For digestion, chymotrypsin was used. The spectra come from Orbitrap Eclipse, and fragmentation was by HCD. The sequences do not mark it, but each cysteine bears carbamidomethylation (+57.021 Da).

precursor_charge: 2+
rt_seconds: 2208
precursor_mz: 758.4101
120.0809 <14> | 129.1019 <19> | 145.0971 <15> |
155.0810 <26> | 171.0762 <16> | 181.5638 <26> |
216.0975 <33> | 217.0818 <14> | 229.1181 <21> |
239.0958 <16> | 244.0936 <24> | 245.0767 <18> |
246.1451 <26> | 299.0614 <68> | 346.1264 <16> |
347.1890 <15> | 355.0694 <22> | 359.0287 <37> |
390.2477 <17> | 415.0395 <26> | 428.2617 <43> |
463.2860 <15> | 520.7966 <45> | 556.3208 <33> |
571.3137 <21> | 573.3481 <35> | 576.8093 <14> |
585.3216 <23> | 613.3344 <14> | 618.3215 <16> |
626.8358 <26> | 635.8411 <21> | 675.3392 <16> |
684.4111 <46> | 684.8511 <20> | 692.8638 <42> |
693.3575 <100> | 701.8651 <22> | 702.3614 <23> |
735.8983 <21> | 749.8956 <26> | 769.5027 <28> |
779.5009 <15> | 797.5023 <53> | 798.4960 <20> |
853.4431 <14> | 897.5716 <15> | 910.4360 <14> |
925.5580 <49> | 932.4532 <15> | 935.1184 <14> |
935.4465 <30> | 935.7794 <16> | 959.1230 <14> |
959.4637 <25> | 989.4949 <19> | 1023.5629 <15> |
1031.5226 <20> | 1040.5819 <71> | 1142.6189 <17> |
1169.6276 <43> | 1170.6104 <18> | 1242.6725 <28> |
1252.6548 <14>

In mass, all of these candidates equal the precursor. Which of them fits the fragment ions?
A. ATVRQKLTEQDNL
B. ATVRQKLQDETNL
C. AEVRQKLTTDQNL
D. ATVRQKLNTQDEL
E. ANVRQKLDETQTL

B
Matching b and y ions: 7 for A, 14 for B, 4 for C, 5 for D and 1 for E.

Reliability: confident, 99%
Assignments: 246.1451 y2 +NL | 347.1890 y3 +T | 428.2617 b4 | 556.3208 b5 +Q | 684.4111 b6 +K | 797.5023 b7 +L | 925.5580 b8 +Q | 463.2860 b8^2+ | 1040.5819 b9 +D | 520.7966 b9^2+ | 1169.6276 b10 +E | 585.3216 b10^2+ | 635.8411 b11^2+ +T | 692.8638 b12^2+ +N | 229.1181 y2-NH3 | 155.0810 b2-H2O | 390.2477 b7-H2O^2+ | 1023.5629 b9-NH3 | 576.8093 b10-NH3^2+ | 1252.6548 b11-H2O | 626.8358 b11-H2O^2+ | 145.0971 a2 | 769.5027 a7 | 749.8956 p-NH3^2+ | 216.0975 internal TN | 217.0818 internal DE-CO | 244.0936 internal QD | 245.0767 internal DE | 346.1264 internal DET